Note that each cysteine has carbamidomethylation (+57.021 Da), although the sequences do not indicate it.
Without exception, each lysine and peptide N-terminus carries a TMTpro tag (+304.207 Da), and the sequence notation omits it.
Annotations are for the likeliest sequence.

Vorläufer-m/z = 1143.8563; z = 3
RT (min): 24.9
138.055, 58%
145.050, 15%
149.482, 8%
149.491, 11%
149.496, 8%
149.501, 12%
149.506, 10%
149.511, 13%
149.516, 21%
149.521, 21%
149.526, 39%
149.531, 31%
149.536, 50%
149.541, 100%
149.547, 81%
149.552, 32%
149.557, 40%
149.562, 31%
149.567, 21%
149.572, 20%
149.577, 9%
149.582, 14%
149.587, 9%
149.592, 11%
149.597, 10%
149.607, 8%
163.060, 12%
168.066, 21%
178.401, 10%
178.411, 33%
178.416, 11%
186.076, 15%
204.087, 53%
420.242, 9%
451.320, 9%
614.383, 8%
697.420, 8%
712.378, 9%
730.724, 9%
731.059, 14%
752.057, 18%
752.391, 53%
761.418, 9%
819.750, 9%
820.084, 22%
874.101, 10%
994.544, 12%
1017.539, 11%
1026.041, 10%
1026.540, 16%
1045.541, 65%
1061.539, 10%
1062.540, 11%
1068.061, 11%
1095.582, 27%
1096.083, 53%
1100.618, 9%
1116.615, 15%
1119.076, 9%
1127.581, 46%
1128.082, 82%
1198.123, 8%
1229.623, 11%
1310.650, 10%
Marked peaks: 138.055 oxonium HexNAc fragment | 168.066 oxonium HexNAc-2H2O | 186.076 oxonium HexNAc-H2O | 204.087 oxonium HexNAc | 420.242 b(1) | 451.320 y(1) | 614.383 y(2) | 697.420 y(3)-CH4SO | 752.057 Y1+++ | 761.418 y(3) | 819.750 Y2+++ | 820.084 Y2+++ isotope | 1026.041 Y0++ | 1026.540 Y0++ isotope | 1061.539 y(5) | 1062.540 y(5) isotope
Proposed sequence: DLN[Glycan:HexNAc2Hex6]ETIHYM[Oxidation]YK
Chance of being right: 90%
Not ruled out: none
Modifications: an N-glycan of composition HexNAc2Hex6 on N3 and oxidation on M9
Calculated monoisotopic mass: 3428.5447 Da
Precursor error: +0.7 ppm
Matched intensity: 20%
Protein's organism: Homo sapiens

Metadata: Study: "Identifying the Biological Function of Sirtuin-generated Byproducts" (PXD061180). The sample was prepared from Homo sapiens. Sample details: strain: HCT116; material: cell lysate; extract: soluble fraction after 48-58 °C heat gradient; multiplexed treatments: water control, O-acetyl-ADP-ribose, ADP-ribose, nicotinamide, NAD, AMP (1 mM each). The digest was prepared with trypsin. Setup: Orbitrap Fusion Lumos, HCD.